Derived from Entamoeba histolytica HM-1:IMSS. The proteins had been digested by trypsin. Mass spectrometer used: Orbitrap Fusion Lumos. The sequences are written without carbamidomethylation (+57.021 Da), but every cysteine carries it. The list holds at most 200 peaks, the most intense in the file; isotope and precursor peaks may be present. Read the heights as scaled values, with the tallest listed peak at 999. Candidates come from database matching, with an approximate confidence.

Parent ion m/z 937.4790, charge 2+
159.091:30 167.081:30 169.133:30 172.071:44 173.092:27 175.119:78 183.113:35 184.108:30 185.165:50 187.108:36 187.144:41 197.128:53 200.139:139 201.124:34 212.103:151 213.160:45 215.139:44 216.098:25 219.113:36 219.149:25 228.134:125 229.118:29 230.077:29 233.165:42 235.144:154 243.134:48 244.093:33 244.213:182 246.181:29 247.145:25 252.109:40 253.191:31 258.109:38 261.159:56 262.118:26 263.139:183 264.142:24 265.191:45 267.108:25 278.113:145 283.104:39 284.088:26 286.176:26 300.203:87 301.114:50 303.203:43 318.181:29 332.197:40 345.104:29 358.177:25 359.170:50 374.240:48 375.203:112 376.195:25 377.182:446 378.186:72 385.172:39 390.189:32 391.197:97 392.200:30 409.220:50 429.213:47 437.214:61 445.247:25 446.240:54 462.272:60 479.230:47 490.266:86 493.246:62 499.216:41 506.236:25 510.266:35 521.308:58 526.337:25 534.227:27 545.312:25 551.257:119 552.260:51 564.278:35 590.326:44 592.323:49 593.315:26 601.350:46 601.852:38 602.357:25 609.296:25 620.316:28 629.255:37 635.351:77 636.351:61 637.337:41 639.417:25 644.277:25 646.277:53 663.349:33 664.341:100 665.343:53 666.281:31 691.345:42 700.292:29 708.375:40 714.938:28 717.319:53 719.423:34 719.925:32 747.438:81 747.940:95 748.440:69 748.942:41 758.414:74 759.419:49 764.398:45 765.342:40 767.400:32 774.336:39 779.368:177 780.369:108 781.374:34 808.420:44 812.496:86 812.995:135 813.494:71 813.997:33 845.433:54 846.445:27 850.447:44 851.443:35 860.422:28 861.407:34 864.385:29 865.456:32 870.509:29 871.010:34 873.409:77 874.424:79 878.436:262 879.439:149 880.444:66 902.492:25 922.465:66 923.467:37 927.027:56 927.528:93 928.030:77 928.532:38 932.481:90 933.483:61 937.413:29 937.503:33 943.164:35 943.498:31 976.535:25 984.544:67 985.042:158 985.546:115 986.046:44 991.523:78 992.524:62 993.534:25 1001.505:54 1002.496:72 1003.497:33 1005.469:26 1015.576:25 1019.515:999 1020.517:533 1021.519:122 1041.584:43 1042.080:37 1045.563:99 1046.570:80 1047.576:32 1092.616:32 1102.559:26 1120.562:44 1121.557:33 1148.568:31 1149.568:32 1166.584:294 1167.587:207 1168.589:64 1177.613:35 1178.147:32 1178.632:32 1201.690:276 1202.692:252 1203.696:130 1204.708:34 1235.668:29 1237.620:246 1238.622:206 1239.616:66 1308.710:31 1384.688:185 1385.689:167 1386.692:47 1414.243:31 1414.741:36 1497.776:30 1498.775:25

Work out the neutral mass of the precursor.
Using (m/z − 1.00728) × 2, the mass is 1872.943 Da.

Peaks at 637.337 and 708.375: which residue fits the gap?
Observed 71.038, residue mass 71.037, matched to alanine (A).

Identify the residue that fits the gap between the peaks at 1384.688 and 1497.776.
With a residue mass of 113.084, leucine or isoleucine (L/I) matches the gap of 113.088.

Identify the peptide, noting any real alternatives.
1. VYNLFAFPGTENFAGVK - secure

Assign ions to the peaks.
int(AGV) (228.13), a2 (235.14), y2 (246.18), b2 (263.14), b2 iso1 (264.14), y3-17 (286.18), y3 (303.20), int(LFA) (332.20), b3-18 (359.17), y4 (374.24), int(NLF) (375.20), b3 (377.18), b3 iso1 (378.19), int(PGTE) (385.17), int(YNL) (391.20), int(YNL) iso1 (392.20), int(NLFA) (446.24), a4 (462.27), b4 (490.27), int(PGTEN) (499.22), y10^2 (510.27), y5 (521.31), y6 (635.35), y6 iso1 (636.35), b5 (637.34), b6-17 (691.35), b6 (708.38), y7 (764.40), y9 (922.47), y9 iso1 (923.47), y10-18 (1001.51), y10-17 (1002.50), y10-17 iso1 (1003.50), y10 (1019.52), y10 iso1 (1020.52), y10 iso2 (1021.52), y11-18 (1148.57), y11-17 (1149.57), y11 (1166.58), y11 iso1 (1167.59), y11 iso2 (1168.59), y12 (1237.62), y12 iso1 (1238.62), y12 iso2 (1239.62), y13 (1384.69), y13 iso1 (1385.69), y13 iso2 (1386.69), y14 (1497.78), y14 iso1 (1498.78)

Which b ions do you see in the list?
b2, b3, b4, b5 and b6.

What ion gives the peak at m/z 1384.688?
That's y13 at m/z 1384.688, in other words the last 13 residues (FAFPGTENFAGVK), charge 1+.

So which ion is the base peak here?
Ion y10 is the peak at m/z 1019.515: the last 10 residues (PGTENFAGVK), charge 1+.